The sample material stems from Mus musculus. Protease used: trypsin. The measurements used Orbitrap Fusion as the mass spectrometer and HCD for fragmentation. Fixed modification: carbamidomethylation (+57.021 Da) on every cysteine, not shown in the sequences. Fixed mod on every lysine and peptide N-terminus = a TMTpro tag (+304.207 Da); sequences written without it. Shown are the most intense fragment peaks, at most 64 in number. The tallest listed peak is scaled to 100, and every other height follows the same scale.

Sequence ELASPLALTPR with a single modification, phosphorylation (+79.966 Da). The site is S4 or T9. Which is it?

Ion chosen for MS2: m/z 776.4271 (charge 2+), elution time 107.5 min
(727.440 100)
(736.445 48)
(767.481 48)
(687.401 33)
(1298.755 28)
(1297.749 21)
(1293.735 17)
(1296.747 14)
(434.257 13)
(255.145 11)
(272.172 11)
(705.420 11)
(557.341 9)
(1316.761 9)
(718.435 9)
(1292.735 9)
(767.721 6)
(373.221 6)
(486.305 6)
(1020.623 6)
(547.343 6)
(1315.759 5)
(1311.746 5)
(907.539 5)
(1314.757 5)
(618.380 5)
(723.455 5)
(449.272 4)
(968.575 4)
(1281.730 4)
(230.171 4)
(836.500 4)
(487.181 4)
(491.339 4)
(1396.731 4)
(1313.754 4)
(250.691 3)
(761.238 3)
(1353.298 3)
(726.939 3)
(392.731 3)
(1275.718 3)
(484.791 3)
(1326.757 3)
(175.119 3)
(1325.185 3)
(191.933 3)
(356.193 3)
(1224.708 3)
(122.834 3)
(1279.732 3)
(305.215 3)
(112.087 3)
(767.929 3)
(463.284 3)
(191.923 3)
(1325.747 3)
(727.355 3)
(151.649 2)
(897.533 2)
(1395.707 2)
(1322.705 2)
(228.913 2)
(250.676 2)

Modification site S4, peptide ELAS(ph)PLALTPR. When tested against y3 at 373.221, y5 at 557.341 and y7 at 767.481, the placement at S4 holds and the placement at T9 does not.

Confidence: confident
What each peak is: [(112.087, "R-17 immonium"), (175.119, "y1"), (255.145, "y2-17"), (272.172, "y2"), (305.215, "cleaved tag"), (356.193, "y3-17"), (373.221, "y3"), (434.257, "b1"), (486.305, "y4"), (547.343, "b2"), (557.341, "y5"), (618.380, "b3"), (687.401, "b4-98"), (727.440, "precursor-98(2+)"), (767.481, "y7"), (836.500, "y8-98"), (897.533, "b6-98"), (907.539, "y9-98"), (968.575, "b7-98"), (1020.623, "y10-98")]